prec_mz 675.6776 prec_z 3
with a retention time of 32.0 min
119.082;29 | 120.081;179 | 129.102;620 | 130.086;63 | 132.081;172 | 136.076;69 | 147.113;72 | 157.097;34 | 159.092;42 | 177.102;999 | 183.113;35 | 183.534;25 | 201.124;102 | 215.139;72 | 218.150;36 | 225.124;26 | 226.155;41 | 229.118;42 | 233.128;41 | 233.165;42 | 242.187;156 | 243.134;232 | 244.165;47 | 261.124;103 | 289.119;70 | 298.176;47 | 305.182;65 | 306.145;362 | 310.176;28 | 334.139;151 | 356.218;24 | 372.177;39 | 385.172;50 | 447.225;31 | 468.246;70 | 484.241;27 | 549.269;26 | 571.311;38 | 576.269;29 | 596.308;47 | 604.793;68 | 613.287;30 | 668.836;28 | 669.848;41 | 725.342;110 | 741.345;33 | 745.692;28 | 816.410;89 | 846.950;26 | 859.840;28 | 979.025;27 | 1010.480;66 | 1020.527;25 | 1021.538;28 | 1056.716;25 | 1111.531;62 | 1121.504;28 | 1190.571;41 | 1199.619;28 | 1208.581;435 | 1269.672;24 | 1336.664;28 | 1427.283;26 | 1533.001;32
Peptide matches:
1. [+57.0215]-FELELKPTGEVEQYSAK - likely, 65%
2. FE[+57.0215]LELKPTGEVEQYSAK - unlikely, 5%
The peaks do not settle the modification site.
Precursor neutral mass: 2024.011 Da
What each peak is for the leading candidate: immonium F = 120.081, y1-H2O = 129.102, y1-NH3 = 130.086, immonium Y = 136.076, y1 = 147.113, a1 = 177.102, y2-NH3 = 201.124, EL-CO internal = 215.139, y2 = 218.150, EL-H2O internal = 225.124, KP internal = 226.155, EV internal = 229.118, LK internal = 242.187, EL internal = 243.134, y3 = 305.182, a2 = 306.145, b2 = 334.139, LEL internal = 356.218, ELE internal = 372.177, PTGE internal = 385.172, b3 = 447.225, y4 = 468.246, PTGEV internal = 484.241, b4 = 576.269, y5 = 596.308, y11^2+ = 604.793, PTGEVE internal = 613.287, y12^2+ = 668.836, y6 = 725.342, y9 = 1010.480, y10 = 1111.531, y11-H2O = 1190.571, y11 = 1208.581, y12 = 1336.664

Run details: Enzymatic digestion was performed using trypsin. Acquisition instrument: Q Exactive.